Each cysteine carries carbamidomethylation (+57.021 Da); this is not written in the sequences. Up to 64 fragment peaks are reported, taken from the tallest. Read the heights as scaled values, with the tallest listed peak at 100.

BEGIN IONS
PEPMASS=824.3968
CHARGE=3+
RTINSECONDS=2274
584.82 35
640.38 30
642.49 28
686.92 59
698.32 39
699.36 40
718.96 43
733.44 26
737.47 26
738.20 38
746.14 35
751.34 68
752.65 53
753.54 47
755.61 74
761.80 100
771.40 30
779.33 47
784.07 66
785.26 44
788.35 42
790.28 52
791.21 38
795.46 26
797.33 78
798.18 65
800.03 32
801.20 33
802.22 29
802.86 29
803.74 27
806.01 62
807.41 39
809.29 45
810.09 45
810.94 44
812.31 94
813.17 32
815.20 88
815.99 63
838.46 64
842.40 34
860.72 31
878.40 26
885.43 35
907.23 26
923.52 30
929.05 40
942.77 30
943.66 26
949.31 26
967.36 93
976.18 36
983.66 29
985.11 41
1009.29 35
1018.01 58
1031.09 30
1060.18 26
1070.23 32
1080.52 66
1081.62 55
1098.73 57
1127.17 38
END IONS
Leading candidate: DQIVLEGSSFESVLESPAFCEK [90%]
Modifications: only the fixed ones; Calculated monoisotopic mass: 2470.1574 Da; Explained intensity: 20%; Cleavages seen: 6 of 21; Source protein: TIGR02453 family protein (B2M23_16875, A0AAC9W3W8); Species: Eubacterium limosum; Order taken from the database: D1-S8, S9-V13, P17-C20, E21-K22
Labelled peaks:
y6: 751.34
y7 +S: 838.46
y8 +E: 967.36
y9 +L: 1080.52
b8: 842.40
b20++: 1098.73
y6-H2O: 733.44
y8-H2O: 949.31
y16-H2O++: 878.40
b7-H2O: 737.47
b6 or y12++: 698.32
y9 iso1: 1081.62

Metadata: Sample origin: Eubacterium limosum. Conditions of this sample: strain: ATCC 8486; genome: CP019962.1; material: cells; treatment: gamma-butyrobetaine as growth substrate; dose: 50 mM; medium: defined anaerobic low salt medium. Proteolysis was carried out with trypsin. The instrument in this experiment was Orbitrap Fusion. MS2 resolution: low (0.5 m/z tolerance).